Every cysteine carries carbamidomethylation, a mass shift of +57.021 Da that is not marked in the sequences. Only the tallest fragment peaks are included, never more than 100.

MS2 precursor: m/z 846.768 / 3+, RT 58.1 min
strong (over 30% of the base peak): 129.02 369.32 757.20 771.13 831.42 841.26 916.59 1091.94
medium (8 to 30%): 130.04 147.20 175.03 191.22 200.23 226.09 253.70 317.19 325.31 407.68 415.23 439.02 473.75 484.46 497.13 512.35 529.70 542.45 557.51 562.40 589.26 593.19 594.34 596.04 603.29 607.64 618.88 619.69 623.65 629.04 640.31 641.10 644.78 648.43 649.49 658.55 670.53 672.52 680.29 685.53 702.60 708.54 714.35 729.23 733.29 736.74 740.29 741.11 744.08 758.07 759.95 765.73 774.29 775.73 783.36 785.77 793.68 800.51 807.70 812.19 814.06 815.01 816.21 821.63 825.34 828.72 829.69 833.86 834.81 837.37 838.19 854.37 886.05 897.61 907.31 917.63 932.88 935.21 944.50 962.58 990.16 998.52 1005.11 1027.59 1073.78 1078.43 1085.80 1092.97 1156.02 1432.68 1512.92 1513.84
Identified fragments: 1091.94 (y18(2+)), 369.32 (y3), 771.13 (y19(3+)), 757.20 (y13(2+)), 831.42 (y7), 200.23 (a2), 821.63 (y14(2+)), 702.60 (y6), 175.03 (y1), 484.46 (y4), 1085.80 (b18(2+)), 935.21 (y16(2+)), 944.50 (y8), 897.61 (b7), 670.53 (b5), 542.45 (b4)
Candidate sequences:
1. NLKWQNIKPQ(+0.98)VDEIEFADGHR - 45%
2. NLKWQNIKPQVDEIEFADGHR at M+1 - 30%
3. NLKWQN(+0.98)IKPQVDEIEFADGHR - 5%
Protein match: Adenosylhomocysteinase (ahcY, A9VYP7) | Protein positions: 351-371 | Precursor neutral mass: 2537.282 Da

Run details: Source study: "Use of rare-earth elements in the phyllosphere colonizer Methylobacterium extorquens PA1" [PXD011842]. Species: Methylorubrum extorquens PA1. Experimental condition: strain: PA1; material: bacterial cells. The digestion used trypsin. Tandem mass spectra were obtained on Orbitrap Fusion by means of HCD fragmentation. Fragment tolerance: 0.5 m/z.